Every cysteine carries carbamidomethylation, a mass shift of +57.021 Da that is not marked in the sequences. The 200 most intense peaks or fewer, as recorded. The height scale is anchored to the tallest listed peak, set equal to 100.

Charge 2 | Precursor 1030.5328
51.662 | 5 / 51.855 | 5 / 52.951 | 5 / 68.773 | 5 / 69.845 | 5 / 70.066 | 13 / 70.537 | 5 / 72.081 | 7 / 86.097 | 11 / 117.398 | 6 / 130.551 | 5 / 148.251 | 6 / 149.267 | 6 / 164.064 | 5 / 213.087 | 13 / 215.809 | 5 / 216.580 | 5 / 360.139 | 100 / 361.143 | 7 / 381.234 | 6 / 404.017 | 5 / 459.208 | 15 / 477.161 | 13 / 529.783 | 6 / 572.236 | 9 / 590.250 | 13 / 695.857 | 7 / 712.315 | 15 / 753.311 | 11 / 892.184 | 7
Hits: {"SPHDIIVAIQEGEIVVPDE": "tentative"}
Observed mass: 2059.051 Da
Explained peaks:
imm P 70.066
imm V 72.081
imm L/I 86.097
PD internal 213.087
y3 360.139
y3 isotope 361.143
y4 459.208

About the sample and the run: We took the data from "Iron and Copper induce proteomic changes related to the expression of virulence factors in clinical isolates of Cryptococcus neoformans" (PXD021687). Species: Cryptococcus neoformans VNI. Sample conditions: strain: clinical isolate 2807 (VNI); material: cytoplasmic protein extract of yeast cells; medium: minimal medium. Proteins were subjected to digestion with trypsin. Instrument: Q Exactive HF.